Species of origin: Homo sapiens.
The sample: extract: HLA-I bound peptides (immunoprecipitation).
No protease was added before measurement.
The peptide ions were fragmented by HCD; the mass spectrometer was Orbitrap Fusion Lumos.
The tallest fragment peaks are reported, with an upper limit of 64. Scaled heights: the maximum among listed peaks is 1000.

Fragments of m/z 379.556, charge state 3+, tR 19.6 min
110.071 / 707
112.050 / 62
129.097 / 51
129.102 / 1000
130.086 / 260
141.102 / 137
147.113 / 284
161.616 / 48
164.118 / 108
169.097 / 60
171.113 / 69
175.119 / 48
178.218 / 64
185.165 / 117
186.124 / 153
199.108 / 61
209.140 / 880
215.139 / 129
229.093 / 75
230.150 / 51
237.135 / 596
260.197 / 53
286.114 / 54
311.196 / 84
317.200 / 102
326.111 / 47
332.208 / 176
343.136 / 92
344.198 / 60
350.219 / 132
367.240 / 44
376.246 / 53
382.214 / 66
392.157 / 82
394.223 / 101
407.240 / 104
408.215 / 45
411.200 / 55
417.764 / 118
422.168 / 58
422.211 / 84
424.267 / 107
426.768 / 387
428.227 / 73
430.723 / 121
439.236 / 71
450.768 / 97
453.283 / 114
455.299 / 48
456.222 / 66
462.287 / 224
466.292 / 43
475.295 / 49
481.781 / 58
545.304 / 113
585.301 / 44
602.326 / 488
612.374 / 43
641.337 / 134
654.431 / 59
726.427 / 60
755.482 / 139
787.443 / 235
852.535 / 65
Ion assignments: 110.071: imm. H | 129.102: y1-H2O | 130.086: y1-NH3 | 147.113: y1 | 171.113: internal-IG | 186.124: internal-GK | 209.140: a2 | 229.093: internal-NN | 237.135: b2 | 260.197: y2 | 286.114: internal-GNN | 332.208: b3-H2O | 343.136: internal-GGNN | 350.219: b3 | 382.214: b8²⁺ | 394.223: y8²⁺ | 407.240: b4 | 430.723: b9-NH3²⁺ | 439.236: b9²⁺ | 450.768: y9²⁺ | 545.304: y5 | 585.301: y6-NH3 | 602.326: y6 | 787.443: y8
Call: HVIGKGGNNIK, probability 99%
PTMs: none
Organism: Homo sapiens